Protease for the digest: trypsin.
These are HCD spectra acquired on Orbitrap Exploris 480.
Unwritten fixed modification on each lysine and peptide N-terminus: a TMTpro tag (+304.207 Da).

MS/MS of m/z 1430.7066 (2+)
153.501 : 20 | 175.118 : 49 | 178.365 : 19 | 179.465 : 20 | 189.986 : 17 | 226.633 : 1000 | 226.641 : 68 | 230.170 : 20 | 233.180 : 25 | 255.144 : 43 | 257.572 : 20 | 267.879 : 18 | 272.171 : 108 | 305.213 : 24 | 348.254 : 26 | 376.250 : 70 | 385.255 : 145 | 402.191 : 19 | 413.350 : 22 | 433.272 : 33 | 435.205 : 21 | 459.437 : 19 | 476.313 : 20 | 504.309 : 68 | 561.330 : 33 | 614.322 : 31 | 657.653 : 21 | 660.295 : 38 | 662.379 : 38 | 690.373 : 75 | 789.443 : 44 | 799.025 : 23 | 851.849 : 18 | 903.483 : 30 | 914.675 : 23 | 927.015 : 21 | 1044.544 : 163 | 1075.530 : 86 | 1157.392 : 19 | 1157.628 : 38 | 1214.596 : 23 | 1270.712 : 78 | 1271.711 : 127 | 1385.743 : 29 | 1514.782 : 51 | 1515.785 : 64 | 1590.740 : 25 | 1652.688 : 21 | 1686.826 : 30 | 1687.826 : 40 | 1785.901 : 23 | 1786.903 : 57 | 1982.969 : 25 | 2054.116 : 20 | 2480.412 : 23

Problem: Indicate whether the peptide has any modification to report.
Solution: No modifications to list.

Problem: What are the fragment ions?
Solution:
1044.544 y9
385.255 y3
272.171 y2
1075.530 b9
1270.712 y11
690.373 b5
376.250 b1
504.309 b3
1515.785 y13 13C
1514.782 y13
175.118 y1
789.443 b6
255.144 y2-NH3
1687.826 y15 13C
1157.628 y10
662.379 a5
660.295 PGYLND internal
561.330 b4
433.272 b2
614.322 y5
1686.826 y15
903.483 b7
1385.743 y12
348.254 a1
305.213 cleaved tag
1785.901 y16
476.313 a3

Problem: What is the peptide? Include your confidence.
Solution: AGAGEVNGDVGDEDLLPGYLNDIPR (prob. 99%)

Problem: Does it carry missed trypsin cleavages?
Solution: No.